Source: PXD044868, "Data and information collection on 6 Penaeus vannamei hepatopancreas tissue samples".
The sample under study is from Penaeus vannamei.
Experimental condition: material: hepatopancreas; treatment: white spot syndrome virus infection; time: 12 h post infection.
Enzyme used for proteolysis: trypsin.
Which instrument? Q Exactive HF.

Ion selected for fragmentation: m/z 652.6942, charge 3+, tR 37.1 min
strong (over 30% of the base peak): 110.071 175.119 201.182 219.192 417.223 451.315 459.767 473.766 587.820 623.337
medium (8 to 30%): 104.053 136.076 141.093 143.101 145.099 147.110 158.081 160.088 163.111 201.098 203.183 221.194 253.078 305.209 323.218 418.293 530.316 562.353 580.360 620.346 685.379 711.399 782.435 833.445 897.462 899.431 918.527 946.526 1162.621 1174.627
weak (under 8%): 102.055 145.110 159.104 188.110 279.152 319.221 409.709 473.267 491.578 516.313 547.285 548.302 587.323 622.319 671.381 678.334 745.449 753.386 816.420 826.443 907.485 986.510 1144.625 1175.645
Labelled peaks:
y1	451.315
y2	580.360
y3	711.399
y4	782.435
y5	897.462
b4	833.445
b4^2+	417.223
b5	946.526
b5^2+	473.766
b7	1174.627
b7^2+	587.820
b8^2+	623.337
b10^2+	753.386
b4-17	816.420
a2	562.353
a5	918.527
immonium E	102.055
immonium M	104.053
tag ion	305.209
Match: [iTRAQ8plex]-REENLIDAMEK[iTRAQ8plex]
How sure: 99%
Alternative assignments: none found
PTMs: an iTRAQ 8-plex tag on the N-terminus and an iTRAQ 8-plex tag on K11
Formula: C69[13C]14H142N22[15N]2O27S
Theoretical neutral mass: 1955.0607 Da
Explained intensity: 43%
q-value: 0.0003
From protein: Dystonin (C7M84_001424, A0A423TTR8)
Location: 2873-2883
Observed mass: 1955.061 Da